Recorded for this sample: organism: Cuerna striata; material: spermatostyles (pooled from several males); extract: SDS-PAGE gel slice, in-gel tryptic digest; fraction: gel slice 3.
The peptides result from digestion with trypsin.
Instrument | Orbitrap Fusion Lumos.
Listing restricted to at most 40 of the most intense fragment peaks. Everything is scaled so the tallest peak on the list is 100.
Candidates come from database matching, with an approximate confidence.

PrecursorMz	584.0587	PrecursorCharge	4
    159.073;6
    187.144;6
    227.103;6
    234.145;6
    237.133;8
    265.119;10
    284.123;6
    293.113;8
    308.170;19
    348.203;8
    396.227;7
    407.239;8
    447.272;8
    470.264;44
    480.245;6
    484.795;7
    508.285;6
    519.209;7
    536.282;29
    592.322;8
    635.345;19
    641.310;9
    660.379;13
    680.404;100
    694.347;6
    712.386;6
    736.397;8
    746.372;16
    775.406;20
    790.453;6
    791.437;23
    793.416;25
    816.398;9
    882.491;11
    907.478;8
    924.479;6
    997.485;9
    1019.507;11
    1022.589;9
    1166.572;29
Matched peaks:
| m/z | ion |
|---|---|
| 227.103 | PE internal |
| 234.145 | y2 |
| 237.133 | HV internal |
| 265.119 | EY-CO internal |
| 284.123 | GPE internal |
| 293.113 | EY internal |
| 308.170 | b3 |
| 348.203 | PIH internal |
| 396.227 | y7-NH3²⁺ |
| 407.239 | b4 |
| 447.272 | PIHV internal |
| 470.264 | y4 |
| 508.285 | a5 |
| 519.209 | PEYE internal |
| 536.282 | b5 |
| 635.345 | b6 |
| 680.404 | y6 |
| 736.397 | b7 |
| 775.406 | b8-H2O |
| 790.453 | y7-H2O |
| 791.437 | y7-NH3 |
| 793.416 | b8 |
| 1019.507 | b10 |
| 1022.589 | y9 |
Best candidate: GIHVEVTGPEYETLQPIHVSK (confidence 99%)
Monoisotopic mass: 2332.2063 Da
Matched intensity: 72%
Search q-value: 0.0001
Precursor neutral mass: 2332.206 Da
Order taken from the database: G1-H3, P9-E10, Y11-E12, T13-Q15, P16-I17, H18-V19, S20-K21